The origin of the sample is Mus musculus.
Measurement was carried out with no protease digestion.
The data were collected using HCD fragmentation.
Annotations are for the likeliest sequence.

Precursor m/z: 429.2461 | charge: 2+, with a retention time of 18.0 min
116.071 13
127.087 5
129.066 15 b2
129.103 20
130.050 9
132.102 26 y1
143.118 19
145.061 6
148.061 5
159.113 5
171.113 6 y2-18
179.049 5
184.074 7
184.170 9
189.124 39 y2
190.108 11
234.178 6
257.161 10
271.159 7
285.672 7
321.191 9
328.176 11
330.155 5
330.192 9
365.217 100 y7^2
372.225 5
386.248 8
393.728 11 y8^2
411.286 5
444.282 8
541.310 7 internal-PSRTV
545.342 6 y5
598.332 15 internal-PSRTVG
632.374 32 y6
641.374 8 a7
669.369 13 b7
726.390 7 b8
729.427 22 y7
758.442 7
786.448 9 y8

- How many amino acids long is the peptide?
  Residues: 9.

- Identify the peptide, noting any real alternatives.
  AGPSRTVGL (prob. 0.99)

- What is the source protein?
  Glycerol-3-phosphate dehydrogenase, mitochondrial (Gpd2, Q64521), residues 459 to 467.

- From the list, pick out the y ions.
  y1, y2, y5, y6, y7 and y8.

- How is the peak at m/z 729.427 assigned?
  m/z 729.427 is labelled y7, which refers to the last 7 residues (PSRTVGL), charge 1+.